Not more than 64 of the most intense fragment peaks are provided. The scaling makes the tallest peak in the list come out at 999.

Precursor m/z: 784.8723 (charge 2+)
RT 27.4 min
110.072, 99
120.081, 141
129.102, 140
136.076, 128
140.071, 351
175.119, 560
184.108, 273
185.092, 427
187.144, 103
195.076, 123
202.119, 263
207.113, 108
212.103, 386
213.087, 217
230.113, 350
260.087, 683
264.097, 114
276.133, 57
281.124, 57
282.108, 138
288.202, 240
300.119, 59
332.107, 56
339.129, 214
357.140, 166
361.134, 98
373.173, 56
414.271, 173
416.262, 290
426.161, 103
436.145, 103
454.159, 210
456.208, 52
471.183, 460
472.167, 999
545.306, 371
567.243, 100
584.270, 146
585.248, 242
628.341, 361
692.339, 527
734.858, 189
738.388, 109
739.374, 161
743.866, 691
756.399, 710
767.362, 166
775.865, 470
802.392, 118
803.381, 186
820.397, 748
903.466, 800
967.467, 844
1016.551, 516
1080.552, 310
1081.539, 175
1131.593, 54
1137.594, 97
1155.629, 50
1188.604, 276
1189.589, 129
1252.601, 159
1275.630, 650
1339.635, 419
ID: QTSGDLFQM(ox)EQIR, probability 0.99
Modifications: oxidation on M9; Molecular formula: C65H105N19O24S; Monoisotopic mass: 1567.7301 Da; Mass error: -0.0 ppm; Explained intensity: 71%; Bond coverage: 10 of 12; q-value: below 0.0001; Neutral mass: 1567.730 Da
Peak labels: 175.119 (y1); 288.202 (y2); 416.262 (y3); 545.306 (y4); 692.339 (y5); 820.397 (y6); 967.467 (y7); 1080.552 (y8); 1252.601 (y10); 1339.635 (y11); 230.113 (b2); 628.341 (y5-CH4SO); 756.399 (y6-CH4SO); 802.392 (y6-H2O); 903.466 (y7-CH4SO); 1016.551 (y8-CH4SO); 1188.604 (y10-CH4SO); 1275.630 (y11-CH4SO); 212.103 (b2-H2O); 213.087 (b2-NH3); 300.119 (b3-NH3); 357.140 (b4-NH3); 471.183 (b5-H2O); 472.167 (b5-NH3); 584.270 (b6-H2O); 585.248 (b6-NH3); 202.119 (a2); 775.865 (prec-H2O 2+); 260.087 (int SGD); 276.133 (int FQ); 361.134 (int TSGD); 373.173 (int SGDL); 120.081 (imm. F)

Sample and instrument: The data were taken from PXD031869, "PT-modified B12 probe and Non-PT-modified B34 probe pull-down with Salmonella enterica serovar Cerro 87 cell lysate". Sample from Salmonella enterica subsp. enterica serovar Cerro. Recorded for this sample: strain: Cerro 87; material: cell lysate pull-down; medium: LB; treatment: PT-modified DNA probe B12 pull-down. Protease used: trypsin. Acquisition instrument: Q Exactive.